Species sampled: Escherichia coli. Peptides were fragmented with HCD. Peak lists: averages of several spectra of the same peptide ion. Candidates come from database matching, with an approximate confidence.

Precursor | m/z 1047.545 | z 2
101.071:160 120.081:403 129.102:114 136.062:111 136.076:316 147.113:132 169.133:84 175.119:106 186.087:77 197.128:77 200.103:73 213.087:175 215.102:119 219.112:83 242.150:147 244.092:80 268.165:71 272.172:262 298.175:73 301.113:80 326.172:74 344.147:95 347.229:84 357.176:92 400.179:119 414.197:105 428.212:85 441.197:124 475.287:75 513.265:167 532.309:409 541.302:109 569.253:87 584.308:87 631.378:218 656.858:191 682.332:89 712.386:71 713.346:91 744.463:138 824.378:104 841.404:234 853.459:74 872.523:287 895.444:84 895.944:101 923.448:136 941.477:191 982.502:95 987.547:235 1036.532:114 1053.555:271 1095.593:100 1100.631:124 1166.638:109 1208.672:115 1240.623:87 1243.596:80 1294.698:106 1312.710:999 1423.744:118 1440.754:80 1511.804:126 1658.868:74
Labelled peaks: 215.10 b2; 1208.67 y11; 175.12 y1; 1095.59 y10; 982.50 y9; 344.15 b3; 853.46 y8
Proposed peptides:
- DVEIDTNVIIEGNVTLGHR: probable
Modifications: none; Chemical formula: C89H148N26O32; From protein: Bifunctional protein GlmU (glmU, P0ACC7); Residues: 271-289; Organism: Escherichia coli; Order taken from the database: D1-V2, I4-V8, G12-H18